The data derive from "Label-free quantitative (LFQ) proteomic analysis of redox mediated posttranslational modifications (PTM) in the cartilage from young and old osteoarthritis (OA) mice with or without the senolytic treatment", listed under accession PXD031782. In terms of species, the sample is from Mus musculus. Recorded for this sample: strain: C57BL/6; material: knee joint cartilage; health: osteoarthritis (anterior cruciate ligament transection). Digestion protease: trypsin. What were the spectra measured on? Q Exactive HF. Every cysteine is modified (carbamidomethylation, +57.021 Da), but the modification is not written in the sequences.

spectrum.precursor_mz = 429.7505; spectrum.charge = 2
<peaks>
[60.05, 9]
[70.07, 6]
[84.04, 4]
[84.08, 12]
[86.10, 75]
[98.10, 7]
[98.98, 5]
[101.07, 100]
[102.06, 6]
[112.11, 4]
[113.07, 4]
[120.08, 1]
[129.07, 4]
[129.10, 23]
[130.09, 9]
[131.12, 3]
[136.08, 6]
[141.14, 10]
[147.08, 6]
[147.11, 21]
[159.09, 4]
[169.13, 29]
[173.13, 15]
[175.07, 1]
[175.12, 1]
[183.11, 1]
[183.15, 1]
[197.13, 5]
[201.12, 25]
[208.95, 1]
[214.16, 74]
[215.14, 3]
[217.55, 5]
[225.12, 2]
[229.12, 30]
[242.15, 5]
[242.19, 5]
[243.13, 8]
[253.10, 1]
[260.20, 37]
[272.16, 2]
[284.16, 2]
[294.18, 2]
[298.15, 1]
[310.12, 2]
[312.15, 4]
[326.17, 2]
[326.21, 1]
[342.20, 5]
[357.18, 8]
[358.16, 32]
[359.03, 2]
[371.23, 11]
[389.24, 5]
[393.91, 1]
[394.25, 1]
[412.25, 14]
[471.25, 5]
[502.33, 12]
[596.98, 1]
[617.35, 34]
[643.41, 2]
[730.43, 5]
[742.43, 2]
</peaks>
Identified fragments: 147.11 = y1, 260.20 = y2, 389.24 = y3, 502.33 = y4, 617.35 = y5, 730.43 = y6, 242.15 = b2, 357.18 = b3, 129.10 = y1-18, 130.09 = y1-17, 242.19 = y2-18, 371.23 = y3-18, 225.12 = b2-17, 101.07 = a1, 214.16 = a2, 201.12 = int(LD-28), 215.14 = int(IE-28), 229.12 = int(LD), 243.13 = int(IE), 342.20 = int(LDI), 358.16 = int(DIE), 471.25 = int(LDIE), 84.04 = E-18 immonium, 84.08 = K-17 immonium, 86.10 = L/I immonium, 102.06 = E immonium
Potential peptides:
1. QLDIELK	toss-up
2. QLDLELK	toss-up
The sequence fits with Ile and with Leu.